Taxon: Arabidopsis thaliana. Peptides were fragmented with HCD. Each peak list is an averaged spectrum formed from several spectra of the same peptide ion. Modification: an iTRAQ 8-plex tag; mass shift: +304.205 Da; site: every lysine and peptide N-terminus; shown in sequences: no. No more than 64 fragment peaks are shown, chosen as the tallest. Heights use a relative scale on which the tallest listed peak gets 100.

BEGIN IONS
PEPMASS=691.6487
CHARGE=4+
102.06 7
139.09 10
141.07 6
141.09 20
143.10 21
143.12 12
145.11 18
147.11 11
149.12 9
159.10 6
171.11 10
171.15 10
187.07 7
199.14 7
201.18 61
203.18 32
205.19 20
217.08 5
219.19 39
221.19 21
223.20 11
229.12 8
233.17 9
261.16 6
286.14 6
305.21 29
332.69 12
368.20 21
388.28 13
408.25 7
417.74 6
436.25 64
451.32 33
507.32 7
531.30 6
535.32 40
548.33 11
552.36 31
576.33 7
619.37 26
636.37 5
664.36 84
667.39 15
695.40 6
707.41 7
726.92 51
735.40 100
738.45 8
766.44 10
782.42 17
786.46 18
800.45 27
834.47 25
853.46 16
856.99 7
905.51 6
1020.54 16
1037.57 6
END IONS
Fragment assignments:
| m/z | ion |
|---|---|
| 451.32 | y1 |
| 552.36 | y2 |
| 667.39 | y3 |
| 782.42 | y4 |
| 853.46 | y5 |
| 436.25 | b1 |
| 535.32 | b2 |
| 664.36 | b3 |
| 735.40 | b4 |
| 834.47 | b5 |
| 905.51 | b6 |
| 1020.54 | b7 |
| 726.92 | b8++ |
| 800.45 | b9++ |
| 856.99 | b10++ |
| 408.25 | a1 |
| 507.32 | a2 |
| 636.37 | a3 |
| 707.41 | a4 |
| 143.12 | AV-CO internal |
| 171.11 | AV internal |
| 171.15 | VV-CO internal |
| 187.07 | AD internal |
| 199.14 | VV internal |
| 217.08 | DT internal |
| 229.12 | VE internal |
| 233.17 | FI-CO internal |
| 261.16 | FI internal |
| 286.14 | VAD internal |
| 548.33 | DK internal |
| 619.37 | ADK internal |
| 695.40 | DKF internal |
| 766.44 | ADKF internal |
| 102.06 | imm(E) |
| 305.21 | intact tag |
Ranked matches:
1. MVEAVADKFIVVADDTK (high, 99%)
Modifications: only the fixed ones
Intensity explained: 65%
Bond coverage: 15 of 16
Protein: Probable ribose-5-phosphate isomerase 3, chloroplastic (RPI3, Q9S726)
Order not fixed by the main ion series: none